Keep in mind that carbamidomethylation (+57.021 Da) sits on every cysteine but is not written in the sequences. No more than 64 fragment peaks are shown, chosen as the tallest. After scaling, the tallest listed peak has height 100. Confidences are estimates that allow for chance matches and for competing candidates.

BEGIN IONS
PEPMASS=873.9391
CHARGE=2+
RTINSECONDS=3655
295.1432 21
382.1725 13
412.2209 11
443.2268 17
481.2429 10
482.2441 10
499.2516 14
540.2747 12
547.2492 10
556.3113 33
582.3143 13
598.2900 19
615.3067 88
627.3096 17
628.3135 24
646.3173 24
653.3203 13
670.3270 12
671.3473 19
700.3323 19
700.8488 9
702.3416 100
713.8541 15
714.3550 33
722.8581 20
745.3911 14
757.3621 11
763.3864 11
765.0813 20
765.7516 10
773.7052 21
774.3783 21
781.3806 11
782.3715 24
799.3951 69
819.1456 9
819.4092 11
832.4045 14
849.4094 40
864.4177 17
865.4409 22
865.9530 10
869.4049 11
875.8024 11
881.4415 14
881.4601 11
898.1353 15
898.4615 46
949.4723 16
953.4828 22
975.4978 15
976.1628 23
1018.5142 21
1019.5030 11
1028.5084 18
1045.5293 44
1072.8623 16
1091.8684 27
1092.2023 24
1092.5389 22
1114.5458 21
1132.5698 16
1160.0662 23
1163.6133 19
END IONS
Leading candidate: VSQQLNEVFSPNTVQG
How sure: 0.90
Modified residues: none; Chemical formula: C75H119N21O27; Precursor mass error: +3.0 ppm; Matched intensity: 44%; Cleavages seen: 6 of 15; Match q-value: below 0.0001; Order not fixed by the main ion series: V1-Q4, N6-E7, P11-G16
Annotation:
- y6, 615.31
- y7, 702.34
- y8, 849.41
- b4, 443.23
- b5, 556.31
- b7, 799.40
- b8, 898.46
- b9, 1045.53
- b10, 1132.57
- y6-17, 598.29
- b6-17, 653.32
- b7-18, 781.38
- b7-17, 782.37
- b8-17, 881.44
- b9-17, 1028.51
- b10-18, 1114.55
- int PNTV, 412.22
- int PNTVQ, 540.27

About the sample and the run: Source species: Adineta vaga. Experimental condition: material: whole animal soluble protein extract. The peptides result from digestion with trypsin. The peptides were measured on timsTOF Pro.